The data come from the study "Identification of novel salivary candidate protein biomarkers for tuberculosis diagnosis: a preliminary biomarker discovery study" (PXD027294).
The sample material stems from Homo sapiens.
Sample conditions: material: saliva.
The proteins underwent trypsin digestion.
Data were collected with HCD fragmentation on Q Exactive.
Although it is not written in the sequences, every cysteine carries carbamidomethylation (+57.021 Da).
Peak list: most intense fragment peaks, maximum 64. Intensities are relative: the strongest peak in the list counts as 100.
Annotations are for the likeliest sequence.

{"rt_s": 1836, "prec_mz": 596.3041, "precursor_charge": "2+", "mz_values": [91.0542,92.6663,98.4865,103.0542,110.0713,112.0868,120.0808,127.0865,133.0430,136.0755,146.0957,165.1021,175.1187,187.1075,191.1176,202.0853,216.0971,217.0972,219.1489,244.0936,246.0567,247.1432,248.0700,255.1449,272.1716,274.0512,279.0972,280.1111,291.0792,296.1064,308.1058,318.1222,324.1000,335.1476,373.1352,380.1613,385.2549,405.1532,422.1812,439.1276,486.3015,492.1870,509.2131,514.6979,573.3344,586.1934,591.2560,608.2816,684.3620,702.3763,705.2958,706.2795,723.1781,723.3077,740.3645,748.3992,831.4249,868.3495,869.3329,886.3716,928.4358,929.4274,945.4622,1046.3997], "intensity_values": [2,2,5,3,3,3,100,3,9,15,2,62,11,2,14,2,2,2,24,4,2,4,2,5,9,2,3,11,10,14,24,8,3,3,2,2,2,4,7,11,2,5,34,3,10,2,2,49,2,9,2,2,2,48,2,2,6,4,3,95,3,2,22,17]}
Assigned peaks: 112.0868 is R-NH3 immonium; 120.0808 is F immonium; 175.1187 is y1; 219.1489 is a2; 247.1432 is b2; 255.1449 is y2-NH3; 272.1716 is y2; 373.1352 is internal NEE; 385.2549 is y3; 486.3015 is y4; 573.3344 is y5; 684.3620 is y6-H2O; 702.3763 is y6; 831.4249 is y7; 928.4358 is y8-NH3; 945.4622 is y8
Proposed peptide: FVNEESTIPR (prob. 99%)
Modifications: none
Explained intensity: 29%
Bond coverage: 8 of 9
Protein: Polymeric immunoglobulin receptor (PIGR, P01833)
Residues: 345-354
Measured neutral mass: 1190.594 Da